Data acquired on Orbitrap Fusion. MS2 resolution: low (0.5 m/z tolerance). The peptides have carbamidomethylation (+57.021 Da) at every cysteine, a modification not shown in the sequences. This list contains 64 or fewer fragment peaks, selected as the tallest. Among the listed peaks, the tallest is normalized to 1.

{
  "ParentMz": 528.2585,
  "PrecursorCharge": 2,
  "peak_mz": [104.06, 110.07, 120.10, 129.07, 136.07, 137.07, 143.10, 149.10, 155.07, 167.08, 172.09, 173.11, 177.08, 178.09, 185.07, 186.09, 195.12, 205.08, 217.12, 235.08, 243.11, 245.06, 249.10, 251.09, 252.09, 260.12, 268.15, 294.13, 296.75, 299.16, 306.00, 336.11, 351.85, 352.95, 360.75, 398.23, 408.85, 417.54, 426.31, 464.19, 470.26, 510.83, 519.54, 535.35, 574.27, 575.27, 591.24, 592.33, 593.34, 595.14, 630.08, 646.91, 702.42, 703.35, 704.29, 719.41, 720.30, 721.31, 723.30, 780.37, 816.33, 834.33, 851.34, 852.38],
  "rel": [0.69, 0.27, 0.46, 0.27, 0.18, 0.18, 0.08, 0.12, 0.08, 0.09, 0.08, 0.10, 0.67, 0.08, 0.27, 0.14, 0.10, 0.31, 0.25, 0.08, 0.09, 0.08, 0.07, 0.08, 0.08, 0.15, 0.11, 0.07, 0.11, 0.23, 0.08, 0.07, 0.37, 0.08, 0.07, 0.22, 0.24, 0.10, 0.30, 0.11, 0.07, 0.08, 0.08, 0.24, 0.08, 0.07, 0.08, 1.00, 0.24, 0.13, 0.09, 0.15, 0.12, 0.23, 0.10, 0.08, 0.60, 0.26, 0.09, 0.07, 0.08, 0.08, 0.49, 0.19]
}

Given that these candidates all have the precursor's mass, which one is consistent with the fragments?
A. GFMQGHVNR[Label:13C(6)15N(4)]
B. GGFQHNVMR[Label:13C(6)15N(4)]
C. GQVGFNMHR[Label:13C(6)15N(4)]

It is A, GFMQGHVNR[Label:13C(6)15N(4)]. Matched b and y ions by option: 14 for A, 1 for B and 2 for C.

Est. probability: 99%
Explained peaks:
M immonium: 104.06
H immonium: 110.07
F immonium: 120.10
y1-H2O: 167.08
a2: 177.08
y1: 185.07
b2: 205.08
y4^2: 268.15
y5^2: 296.75
y2: 299.16
b3: 336.11
y6^2: 360.75
y3: 398.23
y7^2: 426.31
b4: 464.19
y4: 535.35
y5-H2O: 574.27
y5: 592.33
y5 M+1: 593.34
y6-NH3: 703.35
y6-NH3 M+1: 704.29
y6: 720.30
y6 M+1: 721.31
y7-NH3: 834.33
y7: 851.34
y7 M+1: 852.38